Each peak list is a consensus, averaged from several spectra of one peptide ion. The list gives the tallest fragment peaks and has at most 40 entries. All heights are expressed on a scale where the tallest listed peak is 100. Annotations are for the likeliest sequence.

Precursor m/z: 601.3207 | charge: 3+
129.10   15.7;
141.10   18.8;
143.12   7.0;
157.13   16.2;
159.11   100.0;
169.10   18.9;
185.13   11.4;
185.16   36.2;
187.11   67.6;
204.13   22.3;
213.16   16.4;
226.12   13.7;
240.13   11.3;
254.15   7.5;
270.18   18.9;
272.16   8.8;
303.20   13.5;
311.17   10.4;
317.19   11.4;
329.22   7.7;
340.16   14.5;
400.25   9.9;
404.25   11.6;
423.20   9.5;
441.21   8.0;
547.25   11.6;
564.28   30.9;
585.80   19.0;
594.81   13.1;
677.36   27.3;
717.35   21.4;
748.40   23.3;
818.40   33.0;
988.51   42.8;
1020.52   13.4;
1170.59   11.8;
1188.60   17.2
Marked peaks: 204.13 (y2 +GK), 303.20 (y3 +V), 404.25 (y4 +T), 564.28 (y5 +C[+57.0215]), 677.36 (y6 +L), 748.40 (y7 +A), 1020.52 (y10 +GNT), 1188.60 (y12 +PA), 594.81 (y12^2), 187.11 (b2 +SV), 129.10 (y1-H2O), 547.25 (y5-NH3), 1170.59 (y12-H2O), 585.80 (y12-H2O^2), 169.10 (b2-H2O), 240.13 (b3-H2O), 159.11 (a2), 157.13 (internal AL-CO), 185.13 (internal AL), 226.12 (internal PAG), 254.15 (internal GVP), 272.16 (internal ALS), 340.16 (internal PAGN), 441.21 (internal PAGNT)
Match: SVALSGVPAGNTALC[+57.0215]TVGK, 0.99
Mods: carbamidomethylation on C15; Elemental formula: C76H132N22O26S; Explained intensity: 68%; Order not fixed by the main ion series: S1-V2, A3-V7, P8-A9, G10-T12, G18-K19

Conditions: Sample species: Escherichia coli. Peptides were fragmented with HCD.